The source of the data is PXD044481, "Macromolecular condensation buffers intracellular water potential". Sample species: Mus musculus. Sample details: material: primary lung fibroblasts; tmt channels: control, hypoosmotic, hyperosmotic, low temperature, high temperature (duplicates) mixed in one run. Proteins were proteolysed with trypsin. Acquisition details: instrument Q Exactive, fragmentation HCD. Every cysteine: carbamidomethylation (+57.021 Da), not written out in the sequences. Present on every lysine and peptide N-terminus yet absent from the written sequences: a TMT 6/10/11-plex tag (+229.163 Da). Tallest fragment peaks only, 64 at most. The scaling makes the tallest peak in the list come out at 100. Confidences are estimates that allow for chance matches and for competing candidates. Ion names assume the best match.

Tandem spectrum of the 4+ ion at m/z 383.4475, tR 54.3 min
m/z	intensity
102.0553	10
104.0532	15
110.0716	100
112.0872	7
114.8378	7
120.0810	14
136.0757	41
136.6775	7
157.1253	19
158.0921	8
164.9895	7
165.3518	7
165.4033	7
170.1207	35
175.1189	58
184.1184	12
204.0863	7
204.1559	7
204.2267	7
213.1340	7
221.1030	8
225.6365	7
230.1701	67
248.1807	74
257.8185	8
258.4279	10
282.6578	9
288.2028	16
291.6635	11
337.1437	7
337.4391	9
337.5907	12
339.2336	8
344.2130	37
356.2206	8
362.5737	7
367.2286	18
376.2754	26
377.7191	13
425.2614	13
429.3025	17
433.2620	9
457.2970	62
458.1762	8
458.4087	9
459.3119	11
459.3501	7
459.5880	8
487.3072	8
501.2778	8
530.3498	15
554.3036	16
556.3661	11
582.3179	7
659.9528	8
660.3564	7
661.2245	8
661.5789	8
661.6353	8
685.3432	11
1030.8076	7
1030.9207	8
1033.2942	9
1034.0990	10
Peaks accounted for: 175.1189 = y1 +R, 288.2028 = y2 +I, 425.2614 = y3 +H, 213.1340 = y3^2, 554.3036 = y4 +E, 685.3432 = y5 +M, 367.2286 = b1 +H, 184.1184 = b1^2, 582.3179 = b3 +TN, 291.6635 = b3^2, 158.0921 = y1-17, 225.6365 = b2-18^2, 282.6578 = b3-18^2, 339.2336 = a1, 102.0553 = Imm-E, 104.0532 = Imm-M, 110.0716 = Imm-H, 112.0872 = Imm-R-17, 136.0757 = Imm-Y, 230.1701 = tag ion
Proposed sequence: HTNYTMEHIR (tentative, 50%); or HTNYTMEHLR (tentative, 50%)
Observed mass: 1529.761 Da